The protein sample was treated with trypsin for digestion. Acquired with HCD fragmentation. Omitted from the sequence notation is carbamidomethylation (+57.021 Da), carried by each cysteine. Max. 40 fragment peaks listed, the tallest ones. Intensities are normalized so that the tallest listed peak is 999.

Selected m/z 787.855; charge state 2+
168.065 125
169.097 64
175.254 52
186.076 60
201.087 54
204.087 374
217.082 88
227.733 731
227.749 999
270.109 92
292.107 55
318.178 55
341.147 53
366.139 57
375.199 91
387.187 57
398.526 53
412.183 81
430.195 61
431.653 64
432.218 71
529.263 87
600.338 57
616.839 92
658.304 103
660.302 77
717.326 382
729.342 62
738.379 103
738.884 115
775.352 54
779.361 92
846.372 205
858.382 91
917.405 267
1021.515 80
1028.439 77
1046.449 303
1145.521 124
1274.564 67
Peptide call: AAASEVEAEGGGGGGGGGGK
Estimated confidence: 0.99
Calculated monoisotopic mass: 1573.6968 Da
Matched intensity: 39%
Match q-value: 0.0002
Order not fixed by the main ion series: A1-S4, G17-K20
Marked peaks:
168.065 125 ?
169.097 64 ?
175.254 52 ?
186.076 60 ?
201.087 54 ?
204.087 374 ?
217.082 88 ?
227.733 731 ?
227.749 999 ?
270.109 92 ?
292.107 55 ?
318.178 55 y4
341.147 53 ?
366.139 57 ?
375.199 91 y5
387.187 57 int(ASEV)
398.526 53 ?
412.183 81 b5-H2O
430.195 61 b5
431.653 64 ?
432.218 71 y6
529.263 87 b6
600.338 57 ?
616.839 92 ?
658.304 103 b7
660.302 77 y10
717.326 382 y11
729.342 62 b8
738.379 103 ?
738.884 115 ?
775.352 54 ?
779.361 92 ?
846.372 205 y12
858.382 91 b9
917.405 267 y13
1021.515 80 ?
1028.439 77 y14-H2O
1046.449 303 y14
1145.521 124 y15
1274.564 67 y16